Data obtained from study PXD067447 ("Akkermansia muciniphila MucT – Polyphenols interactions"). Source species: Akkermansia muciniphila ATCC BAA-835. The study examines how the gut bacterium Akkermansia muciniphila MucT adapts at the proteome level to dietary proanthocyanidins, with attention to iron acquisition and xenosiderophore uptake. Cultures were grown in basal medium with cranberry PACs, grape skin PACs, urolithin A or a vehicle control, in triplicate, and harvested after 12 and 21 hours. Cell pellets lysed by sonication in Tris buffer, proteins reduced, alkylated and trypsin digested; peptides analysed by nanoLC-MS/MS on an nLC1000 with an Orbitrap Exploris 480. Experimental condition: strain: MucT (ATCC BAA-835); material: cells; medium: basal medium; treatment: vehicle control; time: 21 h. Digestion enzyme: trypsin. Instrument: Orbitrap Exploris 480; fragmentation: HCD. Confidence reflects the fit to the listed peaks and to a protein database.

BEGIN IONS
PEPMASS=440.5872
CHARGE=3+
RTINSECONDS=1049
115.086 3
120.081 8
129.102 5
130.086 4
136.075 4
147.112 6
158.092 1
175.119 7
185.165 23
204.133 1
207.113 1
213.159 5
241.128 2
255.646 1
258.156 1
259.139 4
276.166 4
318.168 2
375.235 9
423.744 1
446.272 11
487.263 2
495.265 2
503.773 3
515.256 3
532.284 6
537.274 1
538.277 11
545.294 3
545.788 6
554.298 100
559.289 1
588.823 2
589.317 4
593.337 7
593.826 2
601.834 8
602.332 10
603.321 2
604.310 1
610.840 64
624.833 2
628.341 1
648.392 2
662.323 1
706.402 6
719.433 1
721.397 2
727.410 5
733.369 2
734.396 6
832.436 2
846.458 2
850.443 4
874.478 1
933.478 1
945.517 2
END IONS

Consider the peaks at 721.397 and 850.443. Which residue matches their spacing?
It works out to 129.046, which fits glutamate (E) (residue mass 129.043).

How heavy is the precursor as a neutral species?
1318.740 Da, i.e. (m/z − 1.00728) × 3.

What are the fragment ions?
175.119  y1
276.166  y2
375.235  y3
446.272  y4
593.337  y5
721.397  y6
850.443  y7
503.773  y8++
554.298  y9++
610.840  y10++
213.159  b2
727.410  b6
874.478  b7
945.517  b8
158.092  y1-NH3
258.156  y2-H2O
259.139  y2-NH3
832.436  y7-H2O
495.265  y8-NH3++
545.294  y9-H2O++
545.788  y9-NH3++
601.834  y10-H2O++
602.332  y10-NH3++
185.165  a2
515.256  int(TREQ)
120.081  F immonium

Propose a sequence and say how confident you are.
VLTREQFAVTR
Posterior probability: 99%
Other possibilities: -